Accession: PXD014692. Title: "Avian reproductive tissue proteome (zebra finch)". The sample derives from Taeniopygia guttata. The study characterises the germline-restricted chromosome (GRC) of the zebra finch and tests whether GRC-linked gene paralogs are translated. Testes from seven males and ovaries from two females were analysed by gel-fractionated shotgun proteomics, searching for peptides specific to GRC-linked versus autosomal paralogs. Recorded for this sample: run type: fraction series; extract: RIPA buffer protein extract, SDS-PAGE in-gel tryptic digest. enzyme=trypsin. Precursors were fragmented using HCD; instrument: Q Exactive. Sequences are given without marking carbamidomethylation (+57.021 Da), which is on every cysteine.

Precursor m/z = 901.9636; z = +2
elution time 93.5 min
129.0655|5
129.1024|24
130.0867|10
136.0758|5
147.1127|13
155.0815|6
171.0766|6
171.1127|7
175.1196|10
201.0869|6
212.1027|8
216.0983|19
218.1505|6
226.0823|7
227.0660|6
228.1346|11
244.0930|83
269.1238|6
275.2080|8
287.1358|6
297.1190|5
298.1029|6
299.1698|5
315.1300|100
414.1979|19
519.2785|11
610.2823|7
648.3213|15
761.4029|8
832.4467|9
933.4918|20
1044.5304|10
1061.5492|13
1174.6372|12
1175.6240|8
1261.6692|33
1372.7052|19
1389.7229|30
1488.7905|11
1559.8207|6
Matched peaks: 147.11 is y1 +K; 275.21 is y2 +K; 519.28 is y4 +DE; 648.32 is y5 +E; 761.40 is y6 +I; 832.45 is y7 +A; 933.49 is y8 +T; 1061.55 is y9 +Q; 1174.64 is y10 +L; 1261.67 is y11 +S; 1389.72 is y12 +Q; 1488.79 is y13 +V; 1559.82 is y14 +A; 244.09 is b2 +NE; 315.13 is b3 +A; 414.20 is b4 +V; 129.10 is y1-H2O; 130.09 is y1-NH3; 1044.53 is y9-NH3; 1372.71 is y12-NH3; 226.08 is b2-H2O; 227.07 is b2-NH3; 297.12 is b3-H2O; 298.10 is b3-NH3; 216.10 is a2; 287.14 is a3; 171.11 is int. AV; 201.09 is int. EA; 228.13 is int. VQ; 299.17 is int. AVQ
Suggested sequence: NEAVQSLQTAIEDEKK (99%)
Modified residues: none
Calculated mass: 1801.9058 Da
Precursor error: +3.8 ppm
Matched intensity: 89%
Backbone bonds with an ion: 13 of 15
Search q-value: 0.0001
Observed mass: 1801.913 Da